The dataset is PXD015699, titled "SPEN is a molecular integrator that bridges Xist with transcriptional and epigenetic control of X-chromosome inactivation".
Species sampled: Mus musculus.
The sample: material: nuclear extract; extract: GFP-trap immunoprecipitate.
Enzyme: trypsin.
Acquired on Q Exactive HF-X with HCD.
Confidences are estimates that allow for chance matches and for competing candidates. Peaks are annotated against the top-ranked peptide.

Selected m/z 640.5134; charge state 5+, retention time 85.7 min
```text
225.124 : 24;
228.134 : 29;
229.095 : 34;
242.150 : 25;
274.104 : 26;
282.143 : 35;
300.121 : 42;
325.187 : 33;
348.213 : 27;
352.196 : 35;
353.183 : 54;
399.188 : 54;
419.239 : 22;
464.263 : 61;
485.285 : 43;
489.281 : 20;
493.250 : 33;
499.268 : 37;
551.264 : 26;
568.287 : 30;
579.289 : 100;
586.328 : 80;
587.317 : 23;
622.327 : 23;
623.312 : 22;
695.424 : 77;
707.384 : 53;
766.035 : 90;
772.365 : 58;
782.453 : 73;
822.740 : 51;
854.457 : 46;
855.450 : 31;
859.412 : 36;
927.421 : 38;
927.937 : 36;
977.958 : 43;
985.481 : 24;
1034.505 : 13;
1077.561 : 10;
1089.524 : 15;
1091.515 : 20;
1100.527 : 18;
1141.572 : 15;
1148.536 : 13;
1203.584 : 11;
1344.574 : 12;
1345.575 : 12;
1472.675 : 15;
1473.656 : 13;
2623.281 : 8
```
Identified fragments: 464.263 [y4], 579.289 [y5], 707.384 [y6], 854.457 [y7], 985.481 [y8], 493.250 [y8(2+)], 1100.527 [y9], 1344.574 [y11], 1472.675 [y12], 927.421 [y15(2+)], 977.958 [y16(2+)], 1034.505 [y17(2+)], 1091.515 [y18(2+)], 1148.536 [y19(2+)], 766.035 [y19(3+)], 822.740 [y21(3+)], 242.150 [b2], 225.124 [b2-NH3], 282.143 [b3-NH3], 352.196 [b4-H2O], 353.183 [b4-NH3], 499.268 [b5-H2O], 772.365 [b8-H2O], 228.134 [internal IN], 229.095 [internal NN], 274.104 [internal SEG], 1345.575 [y11 M+1]
Leading candidate: QIGAFSEGINNLTHMLKEDDMFKDFAAR (confidence 99%)
Mods: none | Molecular formula: C140H216N38O44S2 | Precursor error: +1.0 ppm | Intensity explained: 56% | Bond coverage: 15 of 27 | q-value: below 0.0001 | From protein: Liprin-beta-1 (Ppfibp1, Q8C8U0) | Residues: 929-956 | Protein's organism: Mus musculus | Precursor neutral mass: 3197.531 Da
Likely interfering peptide: GLPYKATENDIYNFFSPLNPVR [z=4] - 485.285 [y4], 695.424 [y6], 782.453 [y7], 1089.524 [b10]